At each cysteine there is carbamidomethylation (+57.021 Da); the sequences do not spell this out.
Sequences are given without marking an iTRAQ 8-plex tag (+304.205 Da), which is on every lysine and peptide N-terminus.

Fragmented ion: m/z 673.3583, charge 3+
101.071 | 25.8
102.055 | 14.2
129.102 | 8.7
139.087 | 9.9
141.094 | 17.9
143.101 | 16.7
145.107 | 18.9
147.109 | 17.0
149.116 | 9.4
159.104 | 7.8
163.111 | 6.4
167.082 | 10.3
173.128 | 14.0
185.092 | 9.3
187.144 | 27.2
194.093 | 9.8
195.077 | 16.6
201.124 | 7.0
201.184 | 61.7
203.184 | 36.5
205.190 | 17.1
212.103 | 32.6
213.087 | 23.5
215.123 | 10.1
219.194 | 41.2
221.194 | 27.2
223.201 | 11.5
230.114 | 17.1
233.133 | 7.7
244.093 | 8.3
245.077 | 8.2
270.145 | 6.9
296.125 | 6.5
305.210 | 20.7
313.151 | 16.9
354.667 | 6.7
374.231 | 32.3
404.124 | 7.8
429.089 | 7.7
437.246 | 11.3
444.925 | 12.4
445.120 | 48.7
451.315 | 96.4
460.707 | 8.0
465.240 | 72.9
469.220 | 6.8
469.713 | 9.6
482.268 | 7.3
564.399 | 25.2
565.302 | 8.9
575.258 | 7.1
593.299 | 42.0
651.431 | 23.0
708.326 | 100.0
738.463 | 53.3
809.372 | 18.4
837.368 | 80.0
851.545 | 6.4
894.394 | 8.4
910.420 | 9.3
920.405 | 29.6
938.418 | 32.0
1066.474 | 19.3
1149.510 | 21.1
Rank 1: CQDETQTISSLK (very strong, 99%)
Molecular formula: C70[13C]14H144N22[15N]2O30S
Theoretical neutral mass: 2017.0611 Da
Mass error: -4.0 ppm
Intensity explained: 56%
Protein match: Epidermal growth factor receptor substrate 15-like 1 (Eps15l1, A0A8I6A726)
Fragment matches:
- 708.326: b(3)
- 451.315: y(1)
- 837.368: b(4)
- 465.240: b(1)
- 738.463: y(4)
- 593.299: b(2)
- 212.103: internal-TQ-H2O
- 938.418: b(5)
- 920.405: b(5)-H2O
- 101.071: immonium Q
- 564.399: y(2)
- 651.431: y(3)
- 1149.510: b(7)-H2O
- 305.210: cleaved tag
- 1066.474: b(6)
- 809.372: a(4)
- 230.114: internal-TQ
- 102.055: immonium E
- 173.128: internal-IS-CO
- 437.246: a(1)
- 910.420: a(5)
- 565.302: a(2)
- 244.093: internal-QD
- 245.077: internal-DE
- 201.124: internal-IS
- 851.545: y(5)

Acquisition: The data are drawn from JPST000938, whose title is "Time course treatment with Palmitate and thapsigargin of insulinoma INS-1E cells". Sample origin: Rattus rattus. Cleavage enzyme: trypsin. Instrument: LTQ Orbitrap Velos; fragmentation: HCD.